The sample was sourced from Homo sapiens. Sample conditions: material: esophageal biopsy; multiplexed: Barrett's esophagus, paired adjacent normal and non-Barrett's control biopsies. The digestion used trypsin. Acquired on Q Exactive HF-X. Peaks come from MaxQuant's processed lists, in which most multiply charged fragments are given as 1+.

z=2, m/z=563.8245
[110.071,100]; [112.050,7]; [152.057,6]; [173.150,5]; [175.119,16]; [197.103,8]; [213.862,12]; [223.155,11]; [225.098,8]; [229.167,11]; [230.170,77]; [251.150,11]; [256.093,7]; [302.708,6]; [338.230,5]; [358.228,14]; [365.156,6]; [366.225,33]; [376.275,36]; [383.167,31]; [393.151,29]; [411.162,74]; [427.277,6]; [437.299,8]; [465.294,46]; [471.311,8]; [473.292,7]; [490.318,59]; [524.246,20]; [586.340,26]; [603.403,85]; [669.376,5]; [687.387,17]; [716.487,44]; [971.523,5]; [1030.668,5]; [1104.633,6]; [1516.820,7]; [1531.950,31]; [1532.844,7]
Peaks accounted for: y1+ = 376.275; y2+ = 490.318; y3+ = 603.403; y4+ = 716.487; y5++ = 427.277; b4+ = 411.162; b5+ = 524.246; y2-NH3+ = 473.292; b3-H2O+ = 256.093; b4-H2O+ = 393.151; a4+ = 383.167; internal-SH-CO = 197.103; internal-HL-CO = 223.155; internal-SH = 225.098; internal-HL = 251.150; immonium H = 110.071; tag ion = 230.170
Hits:
1. [Acetyl]-GSSHLLNK[TMT6plex] - 99%
PTMs: acetylation on the N-terminus and a TMT 6/10/11-plex tag on K8
Explained intensity: 68%
Backbone bonds with an ion: 5 of 7
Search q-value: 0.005
Taxon: Homo sapiens
Neutral mass: 1125.634 Da
Order not shown by the fragments: G1-S3